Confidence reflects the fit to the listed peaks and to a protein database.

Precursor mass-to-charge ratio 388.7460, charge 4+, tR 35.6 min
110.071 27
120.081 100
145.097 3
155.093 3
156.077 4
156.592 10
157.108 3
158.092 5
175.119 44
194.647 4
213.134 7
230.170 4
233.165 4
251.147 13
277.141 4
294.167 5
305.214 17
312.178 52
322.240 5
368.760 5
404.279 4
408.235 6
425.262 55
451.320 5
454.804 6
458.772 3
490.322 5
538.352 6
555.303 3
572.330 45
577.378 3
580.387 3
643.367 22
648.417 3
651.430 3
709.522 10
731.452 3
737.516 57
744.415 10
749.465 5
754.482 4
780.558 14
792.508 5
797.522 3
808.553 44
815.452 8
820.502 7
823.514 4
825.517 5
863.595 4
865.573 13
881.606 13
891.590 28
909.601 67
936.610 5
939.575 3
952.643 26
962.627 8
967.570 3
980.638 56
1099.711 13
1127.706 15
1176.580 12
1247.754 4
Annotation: 175.12: y1 +R; 312.18: y2 +H; 156.59: y2^2+; 425.26: y3 +L; 213.13: y3^2+; 572.33: y4 +F; 643.37: y5 +A; 744.42: y6 +T; 815.45: y7 +A; 737.52: b1 +(tmtpro)-K(tmtpro); 808.55: b2 +A; 909.60: b3 +T; 980.64: b4 +A; 1127.71: b5 +F; 157.11: y1-H2O; 158.09: y1-NH3; 294.17: y2-H2O; 555.30: y4-NH3; 891.59: b3-H2O; 962.63: b4-H2O; 709.52: a1; 780.56: a2; 881.61: a3; 952.64: a4; 1099.71: a5; 110.07: Imm-H; 120.08: Imm-F; 305.21: intact tag
Best hit: (tmtpro)-K(tmtpro)ATAFLHR 99%
Mods: a TMTpro tag on the N-terminus and a TMTpro tag on K1; Chemical formula: C59[13C]14H120N16[15N]4O16; Calculated monoisotopic mass: 1550.9542 Da; Precursor mass error: +0.4 ppm; Intensity explained: 81%; Stretches of unproven order: none

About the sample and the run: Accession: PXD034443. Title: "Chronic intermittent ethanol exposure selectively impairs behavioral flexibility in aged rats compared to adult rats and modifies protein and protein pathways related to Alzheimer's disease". Sample organism: Rattus norvegicus. Recorded for this sample: material: hippocampus; time: young adult (8 weeks old at start); tmt mix: ethanol gavage and water gavage rats; fraction: 21. The protein sample was treated with trypsin for digestion. Mass spectrometer: Q Exactive HF.